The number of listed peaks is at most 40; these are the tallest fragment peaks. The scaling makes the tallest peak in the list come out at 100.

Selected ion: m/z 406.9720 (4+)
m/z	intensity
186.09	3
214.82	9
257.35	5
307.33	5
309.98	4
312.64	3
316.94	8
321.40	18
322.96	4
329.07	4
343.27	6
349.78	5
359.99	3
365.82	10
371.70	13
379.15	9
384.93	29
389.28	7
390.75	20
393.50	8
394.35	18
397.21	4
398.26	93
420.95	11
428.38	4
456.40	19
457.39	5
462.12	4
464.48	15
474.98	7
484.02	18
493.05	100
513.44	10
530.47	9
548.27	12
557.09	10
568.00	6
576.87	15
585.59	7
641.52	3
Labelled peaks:
420.95 y7++
464.48 y8++ +S
493.05 y9++ +G
557.09 y10++ +Q
371.70 y10+++
390.75 y11+++ +G
343.27 b3 +KIT
456.40 b4 +I
513.44 b5 +G
641.52 b6 +Q
321.40 b6++
349.78 b7++ +G
457.39 b4 13C
Rank 1: KITIGQGSTEKGYSR, 98%
Mods: none | Precursor error: +0.5 ppm | Matched intensity: 43% | Bond coverage: 6 of 14 | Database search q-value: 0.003 | Protein match: Monofunctional C1-tetrahydrofolate synthase, mitochondrial (Mthfd1l, Q3V3R1) | Residues whose order the peaks leave open: K1-T3, T9-R15

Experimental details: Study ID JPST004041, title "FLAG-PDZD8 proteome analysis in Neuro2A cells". Sample origin: Mus musculus. Experimental condition: strain: Neuro2A; material: cells; extract: anti-FLAG immunoprecipitate, SDS-PAGE. Digestion enzyme: trypsin. Note that the instrument was LTQ Orbitrap. The fragment scans are low resolution (about ±0.5 m/z).